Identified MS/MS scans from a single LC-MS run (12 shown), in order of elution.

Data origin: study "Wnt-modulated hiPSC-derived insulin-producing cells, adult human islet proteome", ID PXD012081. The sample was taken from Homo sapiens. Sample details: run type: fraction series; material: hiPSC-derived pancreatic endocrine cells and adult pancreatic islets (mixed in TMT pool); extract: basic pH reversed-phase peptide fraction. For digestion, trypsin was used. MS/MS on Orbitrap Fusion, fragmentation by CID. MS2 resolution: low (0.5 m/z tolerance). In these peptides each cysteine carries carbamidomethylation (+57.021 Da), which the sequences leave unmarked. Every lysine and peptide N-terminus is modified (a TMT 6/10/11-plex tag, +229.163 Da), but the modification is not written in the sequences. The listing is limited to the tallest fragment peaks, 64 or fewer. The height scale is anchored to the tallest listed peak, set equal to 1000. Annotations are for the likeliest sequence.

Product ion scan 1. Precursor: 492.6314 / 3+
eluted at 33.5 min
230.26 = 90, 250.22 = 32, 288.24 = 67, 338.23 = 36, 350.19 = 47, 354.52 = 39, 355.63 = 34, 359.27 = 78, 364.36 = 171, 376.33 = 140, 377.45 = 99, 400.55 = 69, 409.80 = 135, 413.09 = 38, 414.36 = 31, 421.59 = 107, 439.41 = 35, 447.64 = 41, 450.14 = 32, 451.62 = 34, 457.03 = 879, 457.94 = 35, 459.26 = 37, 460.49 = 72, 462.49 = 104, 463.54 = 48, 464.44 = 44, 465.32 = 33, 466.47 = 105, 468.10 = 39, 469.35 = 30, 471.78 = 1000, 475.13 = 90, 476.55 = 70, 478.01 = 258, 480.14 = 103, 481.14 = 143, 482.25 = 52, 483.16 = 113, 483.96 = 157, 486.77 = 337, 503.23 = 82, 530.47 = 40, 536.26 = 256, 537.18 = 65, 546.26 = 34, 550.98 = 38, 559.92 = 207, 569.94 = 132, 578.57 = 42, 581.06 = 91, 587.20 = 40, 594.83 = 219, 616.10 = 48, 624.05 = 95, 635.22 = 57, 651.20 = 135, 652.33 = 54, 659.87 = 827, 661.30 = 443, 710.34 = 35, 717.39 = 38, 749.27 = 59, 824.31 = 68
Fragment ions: {"b4++": 364.36, "y1": 376.33, "b5++": 421.59, "p-H2O+++": 486.77, "y2": 536.26, "y2 13C": 537.18, "b7++": 550.98}
Sequence: IRVENVCK - 0.99
Modified residues: only the fixed ones | Theoretical neutral mass: 1474.8696 Da | Cleavages seen: 4 of 7 | Protein match: Diphthine--ammonia ligase (DPH6, Q7L8W6) | Stretches of unproven order: I1-E4

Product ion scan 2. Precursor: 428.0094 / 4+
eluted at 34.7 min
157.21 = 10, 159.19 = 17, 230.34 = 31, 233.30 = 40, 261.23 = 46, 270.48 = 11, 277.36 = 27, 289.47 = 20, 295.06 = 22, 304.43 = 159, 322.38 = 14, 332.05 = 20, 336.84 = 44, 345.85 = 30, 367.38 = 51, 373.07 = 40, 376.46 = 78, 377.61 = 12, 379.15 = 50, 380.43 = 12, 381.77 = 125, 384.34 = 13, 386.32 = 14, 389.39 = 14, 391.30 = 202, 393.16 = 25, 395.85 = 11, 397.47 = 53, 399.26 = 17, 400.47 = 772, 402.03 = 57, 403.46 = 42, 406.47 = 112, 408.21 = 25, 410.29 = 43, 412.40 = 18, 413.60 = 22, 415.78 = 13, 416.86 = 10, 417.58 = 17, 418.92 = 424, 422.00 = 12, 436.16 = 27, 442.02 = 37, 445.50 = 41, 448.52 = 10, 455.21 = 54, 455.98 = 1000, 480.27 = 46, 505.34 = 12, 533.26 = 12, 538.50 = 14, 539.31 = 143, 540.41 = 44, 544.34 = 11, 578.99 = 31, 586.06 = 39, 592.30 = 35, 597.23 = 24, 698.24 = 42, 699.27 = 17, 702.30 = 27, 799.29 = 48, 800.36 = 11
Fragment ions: {"b1": 367.38, "y1": 376.46, "y1 13C": 377.61, "b5+++ or y4-H2O++": 391.30, "y4++": 400.47, "b3++": 455.98, "y2": 539.31, "y2 13C": 540.41, "y5++": 578.99, "b5++": 586.06}
Sequence: HWKPYYK - 0.99
Modified residues: only the fixed ones | Theoretical neutral mass: 1708.0069 Da | Cleavages seen: 5 of 6 | Protein match: Protein HEXIM1 (HEXIM1, O94992) | Stretches of unproven order: P4-Y5

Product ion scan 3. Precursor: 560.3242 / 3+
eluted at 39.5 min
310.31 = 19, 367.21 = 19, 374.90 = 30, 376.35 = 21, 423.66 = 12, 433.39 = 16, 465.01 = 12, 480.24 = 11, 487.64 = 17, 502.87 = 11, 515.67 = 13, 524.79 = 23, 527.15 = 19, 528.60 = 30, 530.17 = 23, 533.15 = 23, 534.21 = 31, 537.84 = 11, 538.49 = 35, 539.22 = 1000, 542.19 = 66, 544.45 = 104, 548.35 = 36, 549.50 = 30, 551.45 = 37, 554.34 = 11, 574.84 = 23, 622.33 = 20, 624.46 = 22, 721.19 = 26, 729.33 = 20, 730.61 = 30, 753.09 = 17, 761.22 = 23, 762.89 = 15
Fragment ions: {"y4++": 374.90}
Sequence: LQM[Oxidation]AIEESKR - 0.90
Modified residues: oxidation on M3 | Theoretical neutral mass: 1677.9489 Da | Cleavages seen: 1 of 9 | Protein match: Epsin-1 (EPN1, Q9Y6I3) | Stretches of unproven order: L1-E6, E7-R10

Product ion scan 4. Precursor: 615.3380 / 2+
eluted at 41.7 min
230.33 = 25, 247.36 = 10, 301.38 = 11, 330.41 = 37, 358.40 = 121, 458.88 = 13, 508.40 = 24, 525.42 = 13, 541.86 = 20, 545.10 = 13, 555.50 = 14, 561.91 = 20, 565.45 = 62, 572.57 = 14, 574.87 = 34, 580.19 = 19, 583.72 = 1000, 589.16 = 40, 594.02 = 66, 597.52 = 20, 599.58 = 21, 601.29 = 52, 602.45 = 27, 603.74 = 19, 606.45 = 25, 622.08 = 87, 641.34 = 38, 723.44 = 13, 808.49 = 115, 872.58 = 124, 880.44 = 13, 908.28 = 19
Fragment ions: {"a1": 330.41, "b1": 358.40, "y5": 589.16, "p-H2O++": 606.45, "b3": 641.34, "y7": 872.58}
Sequence: QPWPGIM[Oxidation]R - 0.90
Modified residues: oxidation on M7 | Theoretical neutral mass: 1228.6590 Da | Cleavages seen: 2 of 7 | Protein match: Acetyl-coenzyme A synthetase, cytoplasmic (ACSS2, Q9NR19) | Stretches of unproven order: P2-W3, P4-R8

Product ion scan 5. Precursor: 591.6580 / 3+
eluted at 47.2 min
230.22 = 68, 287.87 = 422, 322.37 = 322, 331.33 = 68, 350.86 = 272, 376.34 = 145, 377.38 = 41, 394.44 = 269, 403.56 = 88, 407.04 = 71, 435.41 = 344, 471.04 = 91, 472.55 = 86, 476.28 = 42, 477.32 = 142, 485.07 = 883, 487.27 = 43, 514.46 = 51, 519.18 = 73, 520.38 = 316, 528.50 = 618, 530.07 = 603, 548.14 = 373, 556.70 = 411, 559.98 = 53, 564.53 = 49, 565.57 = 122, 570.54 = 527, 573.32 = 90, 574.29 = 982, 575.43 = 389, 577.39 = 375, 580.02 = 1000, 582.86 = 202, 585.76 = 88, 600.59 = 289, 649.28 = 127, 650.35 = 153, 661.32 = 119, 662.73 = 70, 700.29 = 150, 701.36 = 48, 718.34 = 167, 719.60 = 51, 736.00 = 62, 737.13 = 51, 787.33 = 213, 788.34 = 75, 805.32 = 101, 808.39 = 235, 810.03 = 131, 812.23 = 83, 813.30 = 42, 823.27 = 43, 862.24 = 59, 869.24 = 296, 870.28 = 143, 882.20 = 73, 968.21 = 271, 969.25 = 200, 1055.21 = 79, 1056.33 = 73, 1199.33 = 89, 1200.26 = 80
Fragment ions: {"y3++": 287.87, "y4++": 331.33, "y1": 376.34, "y1 13C": 377.38, "y6++": 403.56, "b6++": 435.41, "y2": 477.32, "b7++": 485.07, "b8-H2O++": 519.18, "b8++": 528.50, "b9++": 556.70, "y3": 574.29, "y3 13C": 575.43, "p-H2O+++": 585.76, "b10++": 600.59, "b4": 649.28, "y4": 661.32, "y5-H2O": 700.29, "y5": 718.34, "y6-H2O": 787.33, "y6": 805.32, "b5": 812.23, "b5 13C": 813.30, "b6": 869.24, "b6 13C": 870.28, "b7": 968.21, "b7 13C": 969.25, "b10": 1199.33, "b10 13C": 1200.26}
Sequence: GFSQYGVSGSPTK - 0.99
Modified residues: only the fixed ones | Theoretical neutral mass: 1771.9510 Da | Cleavages seen: 9 of 12 | Protein match: GATOR2 complex protein MIOS (MIOS, Q9NXC5) | Stretches of unproven order: G1-Q4

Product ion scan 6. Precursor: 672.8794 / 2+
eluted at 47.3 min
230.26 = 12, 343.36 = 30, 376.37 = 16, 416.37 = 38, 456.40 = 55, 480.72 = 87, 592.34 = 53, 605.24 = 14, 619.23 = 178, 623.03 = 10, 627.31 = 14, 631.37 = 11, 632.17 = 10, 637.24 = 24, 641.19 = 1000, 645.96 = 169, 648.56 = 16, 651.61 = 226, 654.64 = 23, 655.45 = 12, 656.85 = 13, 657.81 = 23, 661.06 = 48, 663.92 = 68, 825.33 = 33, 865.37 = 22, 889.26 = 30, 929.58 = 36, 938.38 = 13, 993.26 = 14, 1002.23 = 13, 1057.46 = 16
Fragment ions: {"b1": 343.36, "y3": 416.37, "b2": 456.40, "p-H2O++": 663.92, "b6": 929.58}
Sequence: LLPM[Oxidation]NDQIR - 0.90
Modified residues: oxidation on M4 | Theoretical neutral mass: 1343.7434 Da | Cleavages seen: 3 of 8 | Protein match: Uracil phosphoribosyltransferase homolog (UPRT, Q96BW1) | Stretches of unproven order: P3-D6, Q7-R9

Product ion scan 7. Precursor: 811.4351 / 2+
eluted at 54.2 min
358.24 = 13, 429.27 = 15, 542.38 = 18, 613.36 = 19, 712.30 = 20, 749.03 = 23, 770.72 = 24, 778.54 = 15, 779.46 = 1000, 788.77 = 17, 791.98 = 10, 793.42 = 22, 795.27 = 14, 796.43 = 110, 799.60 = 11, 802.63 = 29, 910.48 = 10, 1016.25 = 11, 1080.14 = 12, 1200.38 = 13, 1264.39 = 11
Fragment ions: {"b5": 712.30, "p-H2O++": 802.63}
Sequence: QALAVM[Oxidation]SCEVLR - 0.90
Modified residues: oxidation on M6 | Theoretical neutral mass: 1620.8530 Da | Cleavages seen: 1 of 11 | Protein match: Coronin-7 (CORO7, P57737) | Stretches of unproven order: Q1-V5, M6-R12

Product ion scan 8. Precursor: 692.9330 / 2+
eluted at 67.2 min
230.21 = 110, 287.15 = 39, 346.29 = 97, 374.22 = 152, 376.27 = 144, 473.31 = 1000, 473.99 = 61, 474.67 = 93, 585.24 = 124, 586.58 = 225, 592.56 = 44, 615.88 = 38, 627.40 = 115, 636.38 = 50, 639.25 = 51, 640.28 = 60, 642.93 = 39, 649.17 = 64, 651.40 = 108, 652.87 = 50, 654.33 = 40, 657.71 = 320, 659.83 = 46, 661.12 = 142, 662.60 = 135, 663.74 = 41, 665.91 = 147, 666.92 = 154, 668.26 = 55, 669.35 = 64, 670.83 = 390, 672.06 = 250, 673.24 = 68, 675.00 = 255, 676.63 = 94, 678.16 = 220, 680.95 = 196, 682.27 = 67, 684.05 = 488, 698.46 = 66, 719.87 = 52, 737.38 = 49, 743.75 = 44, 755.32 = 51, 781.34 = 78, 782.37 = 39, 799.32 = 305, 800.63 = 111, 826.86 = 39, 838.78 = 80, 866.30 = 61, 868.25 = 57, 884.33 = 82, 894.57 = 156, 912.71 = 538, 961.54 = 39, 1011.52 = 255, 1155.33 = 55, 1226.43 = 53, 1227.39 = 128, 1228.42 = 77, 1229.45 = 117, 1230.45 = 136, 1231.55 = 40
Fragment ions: {"b1": 287.15, "a2": 346.29, "b2": 374.22, "y1": 376.27, "y2": 473.31, "b4": 585.24, "y3": 586.58, "y4-H2O": 669.35, "p-H2O++": 684.05, "b5": 698.46, "b6-H2O": 781.34, "b6": 799.32, "y5": 800.63, "b7-H2O": 894.57, "b7": 912.71, "y7": 1011.52}
Sequence: GSPNLTLPK - 0.99
Modified residues: only the fixed ones | Theoretical neutral mass: 1383.8491 Da | Cleavages seen: 7 of 8 | Protein match: Tyrosine-protein phosphatase non-receptor type 13 (PTPN13, Q12923) | Stretches of unproven order: P3-N4

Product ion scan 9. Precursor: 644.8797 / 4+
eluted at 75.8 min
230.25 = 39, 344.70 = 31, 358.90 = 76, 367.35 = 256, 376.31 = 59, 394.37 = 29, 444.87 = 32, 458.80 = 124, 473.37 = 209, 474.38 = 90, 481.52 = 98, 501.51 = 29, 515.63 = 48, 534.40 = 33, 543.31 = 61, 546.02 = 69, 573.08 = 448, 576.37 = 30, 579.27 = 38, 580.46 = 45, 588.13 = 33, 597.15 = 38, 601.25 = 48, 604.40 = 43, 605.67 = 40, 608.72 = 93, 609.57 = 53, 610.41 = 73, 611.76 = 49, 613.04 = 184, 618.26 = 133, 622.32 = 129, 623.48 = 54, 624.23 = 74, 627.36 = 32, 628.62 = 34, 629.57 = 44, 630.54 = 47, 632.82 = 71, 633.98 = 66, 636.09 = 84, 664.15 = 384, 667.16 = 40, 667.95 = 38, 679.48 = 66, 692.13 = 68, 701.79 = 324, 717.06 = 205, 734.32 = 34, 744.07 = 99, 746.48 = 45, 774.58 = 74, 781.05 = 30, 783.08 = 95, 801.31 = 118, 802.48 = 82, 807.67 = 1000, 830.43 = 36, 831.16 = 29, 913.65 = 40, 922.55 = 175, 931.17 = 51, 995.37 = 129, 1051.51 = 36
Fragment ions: {"y2++": 367.35, "y1": 376.31, "b4++": 458.80, "y4++": 481.52, "b6++": 573.08, "b7++": 622.32, "y13+++": 664.15, "b8++": 679.48, "y8++": 717.06, "b9++": 744.07, "y9++": 774.58, "y10++": 831.16, "y12++": 931.17, "y13++": 995.37}
Sequence: KEAELDVNEELDKK - 0.99
Modified residues: only the fixed ones | Theoretical neutral mass: 2575.4880 Da | Cleavages seen: 11 of 13 | Protein match: Platelet-activating factor acetylhydrolase IB subunit beta (PAFAH1B1, P43034) | Stretches of unproven order: A3-E4, L11-D12

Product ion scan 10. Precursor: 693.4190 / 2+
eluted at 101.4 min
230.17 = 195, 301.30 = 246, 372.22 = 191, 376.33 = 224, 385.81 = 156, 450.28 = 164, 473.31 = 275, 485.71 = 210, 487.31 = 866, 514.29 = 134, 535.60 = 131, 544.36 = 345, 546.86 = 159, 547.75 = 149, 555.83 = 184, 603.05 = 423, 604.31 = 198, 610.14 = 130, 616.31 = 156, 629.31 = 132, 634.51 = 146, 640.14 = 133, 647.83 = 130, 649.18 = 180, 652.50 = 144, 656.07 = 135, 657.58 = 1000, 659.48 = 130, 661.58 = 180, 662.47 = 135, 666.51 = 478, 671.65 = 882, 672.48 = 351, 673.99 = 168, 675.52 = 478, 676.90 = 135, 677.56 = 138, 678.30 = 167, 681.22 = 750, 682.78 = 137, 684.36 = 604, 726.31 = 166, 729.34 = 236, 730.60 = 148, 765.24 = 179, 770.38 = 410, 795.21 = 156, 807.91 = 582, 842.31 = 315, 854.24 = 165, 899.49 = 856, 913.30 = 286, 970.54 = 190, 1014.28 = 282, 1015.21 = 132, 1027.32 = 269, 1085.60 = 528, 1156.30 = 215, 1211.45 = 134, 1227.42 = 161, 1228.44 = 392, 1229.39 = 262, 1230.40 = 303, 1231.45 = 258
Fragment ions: {"b1": 301.30, "b2": 372.22, "b3": 473.31, "y5": 487.31, "b4": 544.36, "y6": 616.31, "a5": 629.31, "b5": 657.58, "p-H2O++": 684.36, "y7": 729.34, "b6": 770.38, "y8": 842.31, "b7": 899.49, "y9": 913.30, "b8": 970.54, "y11": 1085.60}
Sequence: AATALLEAGLAR - 0.99
Modified residues: only the fixed ones | Theoretical neutral mass: 1384.8241 Da | Cleavages seen: 8 of 11 | Protein match: Phosphatidylglycerophosphatase and protein-tyrosine phosphatase 1 (PTPMT1, Q8WUK0) | Stretches of unproven order: G9-R12

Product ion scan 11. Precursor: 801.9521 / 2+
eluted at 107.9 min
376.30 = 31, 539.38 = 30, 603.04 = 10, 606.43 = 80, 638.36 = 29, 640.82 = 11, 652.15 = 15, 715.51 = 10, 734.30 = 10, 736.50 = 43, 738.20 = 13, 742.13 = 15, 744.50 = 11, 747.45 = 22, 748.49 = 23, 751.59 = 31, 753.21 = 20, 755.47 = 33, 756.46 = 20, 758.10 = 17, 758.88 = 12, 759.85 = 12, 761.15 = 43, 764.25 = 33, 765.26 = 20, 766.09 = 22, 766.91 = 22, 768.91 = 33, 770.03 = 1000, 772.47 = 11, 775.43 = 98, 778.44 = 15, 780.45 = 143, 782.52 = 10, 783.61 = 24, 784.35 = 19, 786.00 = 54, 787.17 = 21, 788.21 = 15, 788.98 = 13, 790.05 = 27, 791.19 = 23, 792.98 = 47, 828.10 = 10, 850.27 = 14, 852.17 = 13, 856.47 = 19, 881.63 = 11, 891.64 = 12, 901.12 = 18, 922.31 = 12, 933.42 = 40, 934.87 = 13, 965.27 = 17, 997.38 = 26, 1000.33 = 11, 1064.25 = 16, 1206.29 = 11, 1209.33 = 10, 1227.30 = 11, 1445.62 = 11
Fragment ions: {"y1": 376.30, "y2": 539.38, "b3": 606.43, "y3": 638.36, "b4-NH3": 736.50, "y4": 751.59, "b4": 753.21, "p-H2O++": 792.98}
Sequence: NFDM[Oxidation]VIVYK - 0.90
Modified residues: oxidation on M4 | Theoretical neutral mass: 1601.8893 Da | Cleavages seen: 6 of 8 | Protein match: FACT complex subunit SPT16 (SUPT16H, Q9Y5B9) | Stretches of unproven order: N1-D3

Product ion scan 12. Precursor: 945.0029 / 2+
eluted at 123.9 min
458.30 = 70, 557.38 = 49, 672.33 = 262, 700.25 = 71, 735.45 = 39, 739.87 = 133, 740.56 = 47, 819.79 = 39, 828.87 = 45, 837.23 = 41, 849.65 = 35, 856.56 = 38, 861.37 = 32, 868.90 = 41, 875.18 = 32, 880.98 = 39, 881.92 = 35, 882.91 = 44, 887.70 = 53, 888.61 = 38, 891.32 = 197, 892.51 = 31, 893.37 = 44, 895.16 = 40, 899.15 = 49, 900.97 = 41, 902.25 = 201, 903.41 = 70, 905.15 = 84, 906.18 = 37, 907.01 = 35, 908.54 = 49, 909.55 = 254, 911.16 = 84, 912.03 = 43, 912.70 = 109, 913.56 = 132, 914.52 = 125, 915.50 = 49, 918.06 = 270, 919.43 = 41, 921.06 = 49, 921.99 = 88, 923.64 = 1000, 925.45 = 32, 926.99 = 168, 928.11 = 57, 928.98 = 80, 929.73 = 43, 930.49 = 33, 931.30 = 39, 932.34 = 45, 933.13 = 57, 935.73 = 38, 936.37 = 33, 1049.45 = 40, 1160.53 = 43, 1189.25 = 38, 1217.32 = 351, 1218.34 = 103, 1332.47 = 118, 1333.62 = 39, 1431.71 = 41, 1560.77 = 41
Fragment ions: {"b2": 458.30, "b3": 557.38, "b4": 672.33, "y7": 700.25, "b7-H2O": 911.16, "b7-H2O 13C": 912.03, "y11": 1160.53, "y12": 1217.32, "y12 13C": 1218.34, "y13": 1332.47, "y13 13C": 1333.62, "y14": 1431.71, "y15": 1560.77}
Sequence: VEVDGSIMEGGGQILR - 0.90
Modified residues: only the fixed ones | Theoretical neutral mass: 1887.9927 Da | Cleavages seen: 6 of 15 | Protein match: RNA 3'-terminal phosphate cyclase (RTCA, O00442) | Stretches of unproven order: S6-E9, G10-R16